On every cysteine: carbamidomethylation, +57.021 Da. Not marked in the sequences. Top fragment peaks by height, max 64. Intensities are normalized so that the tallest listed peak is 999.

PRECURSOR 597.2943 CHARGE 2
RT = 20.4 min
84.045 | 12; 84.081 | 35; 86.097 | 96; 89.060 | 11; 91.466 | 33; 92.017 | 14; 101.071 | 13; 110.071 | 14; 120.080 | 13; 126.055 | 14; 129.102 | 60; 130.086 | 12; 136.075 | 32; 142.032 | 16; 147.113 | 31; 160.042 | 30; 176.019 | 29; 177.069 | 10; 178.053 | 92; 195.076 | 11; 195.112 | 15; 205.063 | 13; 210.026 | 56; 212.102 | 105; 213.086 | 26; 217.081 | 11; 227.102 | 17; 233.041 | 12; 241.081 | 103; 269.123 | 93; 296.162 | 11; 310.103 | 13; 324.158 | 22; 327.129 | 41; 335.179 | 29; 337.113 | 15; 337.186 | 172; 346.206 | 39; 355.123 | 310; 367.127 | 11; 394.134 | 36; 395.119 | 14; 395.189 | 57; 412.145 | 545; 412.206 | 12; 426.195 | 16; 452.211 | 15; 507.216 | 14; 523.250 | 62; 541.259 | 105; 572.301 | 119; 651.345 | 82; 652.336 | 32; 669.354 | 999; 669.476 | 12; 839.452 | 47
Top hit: [+27.9949]-DPNGLPPEAQK
How sure: fairly confident, 85%
PTMs: formylation on the N-terminus
Molecular formula: C51H80N14O19
Precursor error: +1.4 ppm
Share of listed intensity explained: 79%
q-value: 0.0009
Protein: Retinol-binding protein 4 (RBP4, P02753)
Order not shown by the fragments: D1-P2, P7-E8, A9-Q10
Fragment matches: {"y1": 147.11, "y3": 346.21, "y5": 572.30, "y6": 669.35, "y6(2+)": 335.18, "y8": 839.45, "b2": 241.08, "b3": 355.12, "b4": 412.15, "y1-H2O": 129.10, "y1-NH3": 130.09, "y6-H2O": 651.35, "b3-H2O": 337.11, "b4-H2O": 394.13, "b4-NH3": 395.12, "b5-H2O": 507.22, "a2": 213.09, "a3": 327.13, "PP internal": 195.11, "PN internal": 212.10, "PE internal": 227.10, "PNG internal": 269.12, "PPEA internal": 395.19, "PEAQ internal": 426.20, "PPEAQ internal": 523.25, "immonium E-H2O": 84.05, "immonium K-NH3": 84.08, "immonium L/I": 86.10, "immonium Q": 101.07}

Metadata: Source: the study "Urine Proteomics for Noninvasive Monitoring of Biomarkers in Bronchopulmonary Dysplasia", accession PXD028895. The sample was sourced from Homo sapiens. Recorded for this sample: material: urine; time: within 72 hours of birth; extract: MStern Blotting tryptic digest. Digestion of the proteins employed trypsin. How were the spectra acquired? On Q Exactive, using HCD.